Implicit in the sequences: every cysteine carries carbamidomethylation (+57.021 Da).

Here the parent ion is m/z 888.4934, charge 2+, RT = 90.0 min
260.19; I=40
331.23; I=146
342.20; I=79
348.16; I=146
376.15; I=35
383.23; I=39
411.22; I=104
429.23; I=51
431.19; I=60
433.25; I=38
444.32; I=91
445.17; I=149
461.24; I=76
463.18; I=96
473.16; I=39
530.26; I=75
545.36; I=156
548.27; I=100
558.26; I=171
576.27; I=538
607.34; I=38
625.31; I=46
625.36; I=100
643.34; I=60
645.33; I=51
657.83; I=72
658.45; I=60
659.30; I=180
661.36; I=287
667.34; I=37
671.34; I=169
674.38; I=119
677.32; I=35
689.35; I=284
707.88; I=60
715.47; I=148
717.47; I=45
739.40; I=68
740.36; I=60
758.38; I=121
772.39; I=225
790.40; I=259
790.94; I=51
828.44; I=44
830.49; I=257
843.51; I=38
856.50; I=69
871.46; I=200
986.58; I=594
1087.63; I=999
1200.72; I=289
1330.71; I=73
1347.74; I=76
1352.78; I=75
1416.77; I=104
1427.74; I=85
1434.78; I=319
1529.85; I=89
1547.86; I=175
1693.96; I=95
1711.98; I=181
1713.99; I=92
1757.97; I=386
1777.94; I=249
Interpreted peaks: 260.19 y2, 331.23 y3, 342.20 b3, 348.16 int LSM(+15.99), 411.22 b4-H2O, 429.23 b4, 444.32 y4, 461.24 int LSM(+15.99)L, 463.18 int DLSM(+15.99), 545.36 y5, 548.27 a5, 558.26 b5-H2O, 576.27 b5, 625.36 b6-CH4SO, 658.45 y6, 661.36 a6, 671.34 b6-H2O, 674.38 y13^2, 689.35 b6, 715.47 y7, 772.39 b7-H2O, 790.40 b7, 830.49 y8, 871.46 b8-H2O, 986.58 y10, 1087.63 y11, 1200.72 y12, 1330.71 y13-NH3, 1347.74 y13, 1416.77 y14-H2O, 1427.74 b14-H2O, 1434.78 y14, 1529.85 y15-H2O, 1547.86 y15
Best hit: IDLSM(+15.99)LTVGDGLTLAIK (confident, 99%)
Chemical formula: C78H138N18O26S; Matched intensity: 72%; Backbone bonds with an ion: 13 of 16; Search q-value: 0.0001; Precursor neutral mass: 1774.972 Da; Stretches of unproven order: I1-D2, V8-G9, I16-K17

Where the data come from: The protein sample was treated with trypsin for digestion. MS used: timsTOF Pro.